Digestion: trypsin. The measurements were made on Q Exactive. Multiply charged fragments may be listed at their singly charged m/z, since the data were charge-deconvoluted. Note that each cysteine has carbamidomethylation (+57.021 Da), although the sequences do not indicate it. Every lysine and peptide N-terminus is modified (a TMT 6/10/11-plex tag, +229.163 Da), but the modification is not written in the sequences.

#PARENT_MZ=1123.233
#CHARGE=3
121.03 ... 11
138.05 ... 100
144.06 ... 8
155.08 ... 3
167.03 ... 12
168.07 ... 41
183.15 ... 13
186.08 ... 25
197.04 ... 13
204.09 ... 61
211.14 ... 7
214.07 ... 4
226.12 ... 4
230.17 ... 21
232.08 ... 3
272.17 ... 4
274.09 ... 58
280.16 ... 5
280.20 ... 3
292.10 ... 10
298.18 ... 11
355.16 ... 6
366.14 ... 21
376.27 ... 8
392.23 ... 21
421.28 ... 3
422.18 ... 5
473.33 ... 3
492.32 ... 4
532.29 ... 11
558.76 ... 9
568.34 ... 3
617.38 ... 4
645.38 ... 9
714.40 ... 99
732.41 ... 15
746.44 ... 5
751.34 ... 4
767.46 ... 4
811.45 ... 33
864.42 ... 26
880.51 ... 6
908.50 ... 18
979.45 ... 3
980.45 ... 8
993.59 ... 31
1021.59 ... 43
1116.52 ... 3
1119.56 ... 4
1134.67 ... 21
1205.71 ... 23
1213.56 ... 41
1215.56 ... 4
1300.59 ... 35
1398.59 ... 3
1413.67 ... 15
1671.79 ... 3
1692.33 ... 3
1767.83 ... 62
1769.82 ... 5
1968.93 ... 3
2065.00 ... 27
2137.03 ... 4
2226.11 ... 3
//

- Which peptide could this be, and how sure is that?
  ASGSLS(+79.97)PPILAPLSPGAEISPHDLSLESCR [99%]

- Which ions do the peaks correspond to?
  int. PG 155.08, int. PI-CO 183.15, int. PI 211.14, int. PGA 226.12, intact tag 230.17, int. PLS-H2O 280.16, int. PLS 298.18, int. PGAE 355.16, int. PPIL 421.28, y3 422.18, int. PPILA 492.32, b4 532.29, y9^2+ 558.76, a5 617.38, b5 645.38, b6-H3PO4 714.40, y6 751.34, b7-H3PO4 811.45, y7 864.42, b8-H3PO4 908.50, y8 979.45, b9-H3PO4 1021.59, y9 1116.52, b9 1119.56, b10-H3PO4 1134.67, b11-H3PO4 1205.71, y10 1213.56, y11 1300.59, y12 1413.67, y16 1767.83, y19 2065.00

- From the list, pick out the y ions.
  y3, y6, y7, y8, y9, y10, y11, y12, y16 and y19.

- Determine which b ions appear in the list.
  b4, b5 and b9.